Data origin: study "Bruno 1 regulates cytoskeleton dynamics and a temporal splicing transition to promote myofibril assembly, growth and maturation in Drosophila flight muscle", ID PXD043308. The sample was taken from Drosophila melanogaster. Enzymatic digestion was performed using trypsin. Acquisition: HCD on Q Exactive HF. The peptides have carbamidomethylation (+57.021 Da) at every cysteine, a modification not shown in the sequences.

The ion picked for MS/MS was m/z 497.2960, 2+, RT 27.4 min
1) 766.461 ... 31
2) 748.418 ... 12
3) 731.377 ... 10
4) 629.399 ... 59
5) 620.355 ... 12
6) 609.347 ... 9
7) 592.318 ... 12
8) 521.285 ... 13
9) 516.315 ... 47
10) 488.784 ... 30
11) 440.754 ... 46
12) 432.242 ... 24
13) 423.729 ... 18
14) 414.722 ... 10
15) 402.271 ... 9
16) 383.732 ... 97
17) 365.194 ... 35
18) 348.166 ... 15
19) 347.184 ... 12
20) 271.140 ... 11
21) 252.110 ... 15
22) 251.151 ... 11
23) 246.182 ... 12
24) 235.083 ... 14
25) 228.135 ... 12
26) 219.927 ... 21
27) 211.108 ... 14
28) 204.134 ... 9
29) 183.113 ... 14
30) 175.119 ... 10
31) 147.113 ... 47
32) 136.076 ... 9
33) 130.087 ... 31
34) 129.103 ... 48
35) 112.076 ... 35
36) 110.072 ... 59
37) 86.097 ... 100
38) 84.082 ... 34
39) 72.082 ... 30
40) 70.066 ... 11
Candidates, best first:
* INHLNK[+27.9949]VK [highly likely]
Modified residues: formylation on K6
Chemical formula: C44H76N14O12
Calculated mass: 992.5767 Da
Bond coverage: 7 of 7
Residues whose order the peaks leave open: none
Identified fragments:
1) 766.461 ... 31 (y6)
2) 748.418 ... 12 (b6)
3) 731.377 ... 10 (?)
4) 629.399 ... 59 (y5)
5) 620.355 ... 12 (?)
6) 609.347 ... 9 (?)
7) 592.318 ... 12 (b5)
8) 521.285 ... 13 (int HLNK[+27.9949])
9) 516.315 ... 47 (y4)
10) 488.784 ... 30 (parent-NH3++)
11) 440.754 ... 46 (y7++)
12) 432.242 ... 24 (y7-NH3++)
13) 423.729 ... 18 (?)
14) 414.722 ... 10 (?)
15) 402.271 ... 9 (y3)
16) 383.732 ... 97 (y6++)
17) 365.194 ... 35 (b3)
18) 348.166 ... 15 (b3-NH3)
19) 347.184 ... 12 (b3-H2O)
20) 271.140 ... 11 (int NK[+27.9949])
21) 252.110 ... 15 (int NH)
22) 251.151 ... 11 (int HL)
23) 246.182 ... 12 (y2)
24) 235.083 ... 14 (?)
25) 228.135 ... 12 (b2)
26) 219.927 ... 21 (?)
27) 211.108 ... 14 (b2-NH3)
28) 204.134 ... 9 (?)
29) 183.113 ... 14 (?)
30) 175.119 ... 10 (?)
31) 147.113 ... 47 (y1)
32) 136.076 ... 9 (?)
33) 130.087 ... 31 (y1-NH3)
34) 129.103 ... 48 (y1-H2O)
35) 112.076 ... 35 (?)
36) 110.072 ... 59 (H immonium)
37) 86.097 ... 100 (L/I immonium)
38) 84.082 ... 34 (K-NH3 immonium)
39) 72.082 ... 30 (V immonium)
40) 70.066 ... 11 (?)